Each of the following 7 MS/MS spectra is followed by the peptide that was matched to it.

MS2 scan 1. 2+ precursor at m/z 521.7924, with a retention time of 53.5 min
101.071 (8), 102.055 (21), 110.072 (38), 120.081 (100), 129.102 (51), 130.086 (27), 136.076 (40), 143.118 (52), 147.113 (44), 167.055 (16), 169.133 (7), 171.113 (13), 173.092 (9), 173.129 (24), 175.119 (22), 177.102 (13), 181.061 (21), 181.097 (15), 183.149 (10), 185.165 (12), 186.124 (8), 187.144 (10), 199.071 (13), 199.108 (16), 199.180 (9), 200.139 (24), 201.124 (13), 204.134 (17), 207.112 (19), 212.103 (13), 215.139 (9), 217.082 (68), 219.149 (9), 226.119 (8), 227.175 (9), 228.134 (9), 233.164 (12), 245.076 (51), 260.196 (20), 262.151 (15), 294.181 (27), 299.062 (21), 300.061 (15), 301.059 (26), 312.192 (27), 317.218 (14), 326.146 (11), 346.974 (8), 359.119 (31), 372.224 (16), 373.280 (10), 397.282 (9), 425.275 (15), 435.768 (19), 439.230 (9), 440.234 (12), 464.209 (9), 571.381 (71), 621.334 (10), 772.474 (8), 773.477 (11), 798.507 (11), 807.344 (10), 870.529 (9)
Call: DENIPTILK
ID confidence: confident, 99%
Precursor mass error: -0.4 ppm
Explained intensity: 36%
Backbone bonds with an ion: 6 of 8
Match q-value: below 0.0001
Peak labels:
571.381	y5
217.082	a2
245.076	b2
129.102	y1-H2O
147.113	y1
359.119	b3
294.181	int(IPT-H2O)
312.192	int(IPT)
130.086	y1-NH3
102.055	imm E
260.196	y2
425.275	int(IPTI)
798.507	y7
373.280	y3

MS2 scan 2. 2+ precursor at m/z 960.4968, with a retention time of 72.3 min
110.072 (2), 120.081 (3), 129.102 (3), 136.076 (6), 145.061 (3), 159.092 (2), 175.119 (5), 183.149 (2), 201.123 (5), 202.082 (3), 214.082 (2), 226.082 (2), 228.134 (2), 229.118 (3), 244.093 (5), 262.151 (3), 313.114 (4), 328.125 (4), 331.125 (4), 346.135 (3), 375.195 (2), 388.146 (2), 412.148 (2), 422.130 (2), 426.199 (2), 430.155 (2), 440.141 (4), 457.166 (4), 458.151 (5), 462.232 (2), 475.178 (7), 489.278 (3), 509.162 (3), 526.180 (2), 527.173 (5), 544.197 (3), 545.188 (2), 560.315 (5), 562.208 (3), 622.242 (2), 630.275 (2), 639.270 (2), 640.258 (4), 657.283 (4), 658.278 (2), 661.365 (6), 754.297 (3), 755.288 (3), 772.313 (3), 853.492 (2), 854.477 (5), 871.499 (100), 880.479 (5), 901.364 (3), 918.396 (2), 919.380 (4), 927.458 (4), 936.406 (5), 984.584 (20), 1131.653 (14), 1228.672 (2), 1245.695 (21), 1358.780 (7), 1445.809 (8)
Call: SGSNESLNFIPLTANLSR
ID confidence: confident, 99%
Precursor mass error: +2.2 ppm
Explained intensity: 80%
Backbone bonds with an ion: 13 of 17
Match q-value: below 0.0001
Peak labels:
871.499	y8
1245.695	y11
984.584	y9
1131.653	y10
1445.809	y13
475.178	b5
1358.780	y12
661.365	y6
175.119	y1
936.406	b9
244.093	int(NE)
854.477	y8-NH3
560.315	y5
458.151	b5-NH3
201.123	int(SL)
331.125	int(SNE)
657.283	b7-H2O
919.380	b9-NH3
457.166	b5-H2O
313.114	int(SNE-H2O)
328.125	b4-H2O
489.278	y4
202.082	int(SN)
120.081	imm F
544.197	b6-H2O
262.151	y2
145.061	b2
772.313	b8-NH3
346.135	b4
562.208	b6
226.082	int(NE-H2O)
545.188	b6-NH3
853.492	y8-H2O
1228.672	y11-NH3
214.082	b3-H2O
462.232	int(SLNF)
228.134	int(LN)
918.396	b9-H2O
388.146	int(GSNE)

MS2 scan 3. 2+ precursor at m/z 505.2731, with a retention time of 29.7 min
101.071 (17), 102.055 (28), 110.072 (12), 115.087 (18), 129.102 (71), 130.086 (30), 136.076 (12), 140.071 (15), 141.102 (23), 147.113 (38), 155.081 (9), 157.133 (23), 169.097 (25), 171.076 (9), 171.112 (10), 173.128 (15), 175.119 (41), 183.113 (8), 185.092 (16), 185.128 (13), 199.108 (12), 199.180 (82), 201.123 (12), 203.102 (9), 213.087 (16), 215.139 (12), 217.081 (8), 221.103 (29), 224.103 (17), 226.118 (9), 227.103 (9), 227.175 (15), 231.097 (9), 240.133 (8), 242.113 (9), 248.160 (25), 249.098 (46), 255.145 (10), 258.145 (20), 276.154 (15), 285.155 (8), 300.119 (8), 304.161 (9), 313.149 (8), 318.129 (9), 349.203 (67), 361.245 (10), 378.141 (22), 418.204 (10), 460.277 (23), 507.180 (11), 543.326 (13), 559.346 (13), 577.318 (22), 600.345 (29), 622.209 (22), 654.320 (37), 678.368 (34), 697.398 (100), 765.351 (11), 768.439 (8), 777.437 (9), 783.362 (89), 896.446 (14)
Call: GSPAPGGTLPR
ID confidence: confident, 98%
Precursor mass error: -3.6 ppm
Explained intensity: 23%
Backbone bonds with an ion: 5 of 10
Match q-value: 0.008
Peak labels:
697.398	y7
349.203	y7^2
175.119	y1
600.345	y6
224.103	b3-H2O
543.326	y5
255.145	y2-NH3
242.113	b3
226.118	int(APG)
285.155	a4
313.149	b4
768.439	y8

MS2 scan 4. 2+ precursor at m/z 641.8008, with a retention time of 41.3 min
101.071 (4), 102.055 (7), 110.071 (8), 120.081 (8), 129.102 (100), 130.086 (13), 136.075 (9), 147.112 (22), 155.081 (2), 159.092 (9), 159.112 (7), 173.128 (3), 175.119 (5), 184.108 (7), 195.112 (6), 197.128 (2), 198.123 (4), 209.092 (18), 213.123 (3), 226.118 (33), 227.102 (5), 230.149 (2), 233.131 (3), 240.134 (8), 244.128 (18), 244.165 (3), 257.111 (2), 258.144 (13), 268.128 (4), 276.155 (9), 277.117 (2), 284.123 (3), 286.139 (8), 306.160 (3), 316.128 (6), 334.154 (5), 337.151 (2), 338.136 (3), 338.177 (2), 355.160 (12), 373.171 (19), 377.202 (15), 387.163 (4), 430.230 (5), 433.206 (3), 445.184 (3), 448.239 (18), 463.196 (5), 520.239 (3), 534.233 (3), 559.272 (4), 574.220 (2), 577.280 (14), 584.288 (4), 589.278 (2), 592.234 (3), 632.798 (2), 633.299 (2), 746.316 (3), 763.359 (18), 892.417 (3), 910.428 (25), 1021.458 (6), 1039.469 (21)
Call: DKEFWEATEK
ID confidence: confident, 99%
Precursor mass error: -0.5 ppm
Explained intensity: 78%
Backbone bonds with an ion: 9 of 9
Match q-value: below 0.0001
Peak labels:
129.102	y1-H2O
226.118	b2-H2O
910.428	y7
147.112	y1
1039.469	y8
373.171	b3
763.359	y6
448.239	y4
244.128	b2
377.202	y3
577.280	y5
130.086	y1-NH3
258.144	y2-H2O
355.160	b3-H2O
159.092	imm W
276.155	y2
120.081	imm F
102.055	imm E
316.128	int(WE)
1021.458	y8-H2O
463.196	int(EFW)
227.102	b2-NH3
334.154	int(FW)
430.230	y4-H2O
559.272	y5-H2O
584.288	y9^2
387.163	int(WEA)
520.239	b4
445.184	b7-NH3^2
592.234	int(EFWE)
892.417	y7-H2O
534.233	int(FWEA)
306.160	int(FW-CO)
633.299	precursor-H2O^2 isotope
632.798	precursor-H2O^2
277.117	int(EF)

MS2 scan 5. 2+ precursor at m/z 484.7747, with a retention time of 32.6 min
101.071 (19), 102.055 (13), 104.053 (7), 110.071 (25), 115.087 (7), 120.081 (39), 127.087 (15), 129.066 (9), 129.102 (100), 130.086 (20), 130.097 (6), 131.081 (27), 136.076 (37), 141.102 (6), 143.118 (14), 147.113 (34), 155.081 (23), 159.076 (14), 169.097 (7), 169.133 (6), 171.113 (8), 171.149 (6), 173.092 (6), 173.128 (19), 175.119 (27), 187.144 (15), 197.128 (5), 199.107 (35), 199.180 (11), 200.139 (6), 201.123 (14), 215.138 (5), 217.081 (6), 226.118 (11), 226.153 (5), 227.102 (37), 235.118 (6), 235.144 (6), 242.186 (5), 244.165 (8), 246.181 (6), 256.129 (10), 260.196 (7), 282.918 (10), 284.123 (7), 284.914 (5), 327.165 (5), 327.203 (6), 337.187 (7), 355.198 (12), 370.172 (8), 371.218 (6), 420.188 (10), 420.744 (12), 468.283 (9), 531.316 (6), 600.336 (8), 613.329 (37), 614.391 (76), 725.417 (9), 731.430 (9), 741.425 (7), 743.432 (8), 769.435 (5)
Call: AGPEPGTVLK
ID confidence: confident, 99%
Precursor mass error: +1.0 ppm
Explained intensity: 38%
Backbone bonds with an ion: 5 of 9
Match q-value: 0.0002
Peak labels:
129.102	y1-H2O
614.391	y6
147.113	y1
130.086	y1-NH3
101.071	a2
102.055	imm E
355.198	int(PGTV)
420.744	y8^2
226.118	b3
256.129	int(PGT)
129.066	b2
468.283	int(PGTVL)
725.417	y7-H2O
743.432	y7
284.123	int(GPE)
260.196	y2
242.186	y2-H2O

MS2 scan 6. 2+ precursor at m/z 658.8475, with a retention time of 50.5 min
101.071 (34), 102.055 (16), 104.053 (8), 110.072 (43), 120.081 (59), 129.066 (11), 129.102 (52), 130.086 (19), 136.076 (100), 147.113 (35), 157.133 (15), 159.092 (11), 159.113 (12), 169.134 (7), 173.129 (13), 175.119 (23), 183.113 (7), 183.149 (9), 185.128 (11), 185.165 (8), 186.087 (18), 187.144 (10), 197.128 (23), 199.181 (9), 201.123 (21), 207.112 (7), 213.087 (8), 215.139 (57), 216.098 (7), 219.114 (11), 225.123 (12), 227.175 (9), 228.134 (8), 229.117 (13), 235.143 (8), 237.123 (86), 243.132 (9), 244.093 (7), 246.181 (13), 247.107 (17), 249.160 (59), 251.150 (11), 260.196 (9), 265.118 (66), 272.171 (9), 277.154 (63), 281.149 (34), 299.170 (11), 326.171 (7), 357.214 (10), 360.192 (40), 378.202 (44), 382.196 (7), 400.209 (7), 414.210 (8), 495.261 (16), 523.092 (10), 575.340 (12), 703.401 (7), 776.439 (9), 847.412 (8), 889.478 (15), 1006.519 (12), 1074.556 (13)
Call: EIGQWQTVEVK
ID confidence: confident, 99%
Precursor mass error: +2.5 ppm
Explained intensity: 23%
Backbone bonds with an ion: 6 of 10
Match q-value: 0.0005
Peak labels:
215.139	a2
129.102	y1-H2O
147.113	y1
101.071	imm Q
130.086	y1-NH3
102.055	a1
889.478	y7
246.181	y2
1074.556	y9
225.123	b2-H2O
575.340	y5
159.092	imm W
357.214	y3-H2O
243.132	b2
703.401	y6

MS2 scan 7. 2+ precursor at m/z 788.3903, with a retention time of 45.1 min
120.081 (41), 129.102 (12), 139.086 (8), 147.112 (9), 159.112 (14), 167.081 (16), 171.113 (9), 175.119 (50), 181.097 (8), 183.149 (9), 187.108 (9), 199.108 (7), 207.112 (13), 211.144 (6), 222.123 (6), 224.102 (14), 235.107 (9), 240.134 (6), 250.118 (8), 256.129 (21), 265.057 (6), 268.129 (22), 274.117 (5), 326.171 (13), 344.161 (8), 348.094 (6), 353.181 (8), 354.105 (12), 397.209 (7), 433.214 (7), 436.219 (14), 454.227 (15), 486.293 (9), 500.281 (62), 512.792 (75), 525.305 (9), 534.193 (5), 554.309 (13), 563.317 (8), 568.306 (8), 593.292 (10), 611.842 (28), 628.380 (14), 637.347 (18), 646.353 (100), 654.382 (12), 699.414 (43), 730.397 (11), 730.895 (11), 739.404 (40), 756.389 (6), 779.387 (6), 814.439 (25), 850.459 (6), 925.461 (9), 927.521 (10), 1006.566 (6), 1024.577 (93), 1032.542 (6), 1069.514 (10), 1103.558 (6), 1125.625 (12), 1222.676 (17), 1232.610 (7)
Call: M[Oxidation]PVEAEELNTTGIR
ID confidence: fairly confident, 90%
Precursor mass error: +3.2 ppm
Explained intensity: 9%
Backbone bonds with an ion: 4 of 13
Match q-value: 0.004
Peak labels:
175.119	y1
344.161	b3
181.097	b2-CH4SO
1232.610	y11
779.387	precursor-H2O^2
1032.542	y9
756.389	precursor-CH4SO^2
1103.558	y10

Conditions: This one is from Drosophila melanogaster. Enzymatic digestion was performed using trypsin. Instrument used: Q Exactive. Fragmentation used: HCD.